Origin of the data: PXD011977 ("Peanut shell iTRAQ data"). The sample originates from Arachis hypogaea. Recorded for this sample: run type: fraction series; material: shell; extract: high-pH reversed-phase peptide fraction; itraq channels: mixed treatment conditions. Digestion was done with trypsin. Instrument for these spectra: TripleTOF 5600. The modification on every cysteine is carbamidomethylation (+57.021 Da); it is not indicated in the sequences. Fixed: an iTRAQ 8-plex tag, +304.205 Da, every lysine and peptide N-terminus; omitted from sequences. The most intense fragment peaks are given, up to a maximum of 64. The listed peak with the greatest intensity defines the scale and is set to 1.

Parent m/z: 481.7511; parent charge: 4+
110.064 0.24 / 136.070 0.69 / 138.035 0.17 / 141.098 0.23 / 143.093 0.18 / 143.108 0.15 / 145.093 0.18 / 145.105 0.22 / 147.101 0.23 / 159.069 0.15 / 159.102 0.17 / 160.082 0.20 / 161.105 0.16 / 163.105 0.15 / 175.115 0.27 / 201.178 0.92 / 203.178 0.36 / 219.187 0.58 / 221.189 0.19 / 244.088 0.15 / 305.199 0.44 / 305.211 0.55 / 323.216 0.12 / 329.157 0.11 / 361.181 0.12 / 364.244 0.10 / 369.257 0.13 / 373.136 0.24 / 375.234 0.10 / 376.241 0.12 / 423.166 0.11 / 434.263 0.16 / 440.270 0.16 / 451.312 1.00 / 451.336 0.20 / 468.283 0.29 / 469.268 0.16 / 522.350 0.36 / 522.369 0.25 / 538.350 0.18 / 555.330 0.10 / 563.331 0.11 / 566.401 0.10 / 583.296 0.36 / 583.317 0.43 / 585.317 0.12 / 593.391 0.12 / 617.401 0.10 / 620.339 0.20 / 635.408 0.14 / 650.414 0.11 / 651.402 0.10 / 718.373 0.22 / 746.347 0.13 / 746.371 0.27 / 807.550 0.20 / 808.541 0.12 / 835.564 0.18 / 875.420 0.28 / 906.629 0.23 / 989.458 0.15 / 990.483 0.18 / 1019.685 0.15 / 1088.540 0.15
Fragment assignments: 451.31 (y1); 305.21 (cleaved tag); 583.30 (b2); 522.35 (y2); 468.28 (b1); 875.42 (b4); 746.37 (b3); 718.37 (a3); 989.46 (b5); 1088.54 (b6); 593.39 (y3); 650.41 (y4)
Best candidate: YDYENVDAGAAK [secure]
Modified residues: only the fixed ones
Chemical formula: C71[13C]14H130N20[15N]2O28
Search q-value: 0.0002
From protein: phosphoglucomutase (alpha-D-glucose-1,6-bisphosphate-dependent) (Ahy_A05g022320, A0A444Z2W0)
Position in protein: 447-458
Organism: Arachis hypogaea
Order not fixed by the main ion series: D7-A8